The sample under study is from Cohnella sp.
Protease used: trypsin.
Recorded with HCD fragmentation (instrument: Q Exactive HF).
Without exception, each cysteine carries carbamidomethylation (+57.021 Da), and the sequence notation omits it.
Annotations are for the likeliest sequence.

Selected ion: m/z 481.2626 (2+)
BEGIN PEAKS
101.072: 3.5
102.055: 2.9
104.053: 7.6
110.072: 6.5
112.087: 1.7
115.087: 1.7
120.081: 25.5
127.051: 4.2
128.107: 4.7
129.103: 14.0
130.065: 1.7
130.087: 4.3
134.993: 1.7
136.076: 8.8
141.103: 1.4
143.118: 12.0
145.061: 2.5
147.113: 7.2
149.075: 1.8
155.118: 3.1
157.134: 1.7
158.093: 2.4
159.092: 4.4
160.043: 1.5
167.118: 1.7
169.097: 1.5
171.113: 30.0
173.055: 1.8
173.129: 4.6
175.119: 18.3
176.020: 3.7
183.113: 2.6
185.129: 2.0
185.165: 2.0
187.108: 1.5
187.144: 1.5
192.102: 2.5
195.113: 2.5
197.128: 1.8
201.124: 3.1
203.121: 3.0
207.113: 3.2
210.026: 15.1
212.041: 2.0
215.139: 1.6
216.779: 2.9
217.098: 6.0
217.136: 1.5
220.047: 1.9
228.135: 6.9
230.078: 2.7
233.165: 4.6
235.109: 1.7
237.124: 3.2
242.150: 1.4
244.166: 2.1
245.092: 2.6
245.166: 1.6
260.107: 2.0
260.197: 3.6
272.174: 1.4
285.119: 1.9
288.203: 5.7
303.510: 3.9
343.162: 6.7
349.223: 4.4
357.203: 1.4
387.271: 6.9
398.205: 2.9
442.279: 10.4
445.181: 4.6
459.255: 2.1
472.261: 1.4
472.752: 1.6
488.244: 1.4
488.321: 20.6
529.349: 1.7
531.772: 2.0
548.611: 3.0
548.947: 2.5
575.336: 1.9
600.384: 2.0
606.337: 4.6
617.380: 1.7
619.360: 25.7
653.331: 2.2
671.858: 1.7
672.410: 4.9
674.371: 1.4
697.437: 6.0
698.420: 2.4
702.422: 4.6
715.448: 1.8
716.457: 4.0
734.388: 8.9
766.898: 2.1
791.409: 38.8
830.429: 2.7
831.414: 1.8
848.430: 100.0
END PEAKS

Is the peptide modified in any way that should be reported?
Yes, it carries deamidation on N4.

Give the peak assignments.
104.053 (imm. M), 112.087 (imm. R-NH3), 143.118 (a2), 145.061 (internal-GN[Deamidated]-CO), 158.093 (y1-NH3), 171.113 (b2), 173.055 (internal-GN[Deamidated]), 173.129 (internal-TV-CO), 175.119 (y1), 183.113 (internal-TV-H2O), 201.124 (internal-TV), 228.135 (b3), 230.078 (internal-GGN[Deamidated]), 288.203 (y2), 343.162 (b4), 387.271 (y3), 472.261 (precursor-H2O++), 472.752 (precursor-NH3++), 488.321 (y4), 619.360 (y5), 734.388 (y6), 791.409 (y7), 848.430 (y8)

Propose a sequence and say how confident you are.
{"LGGN[Deamidated]MTVLR": "very strong"}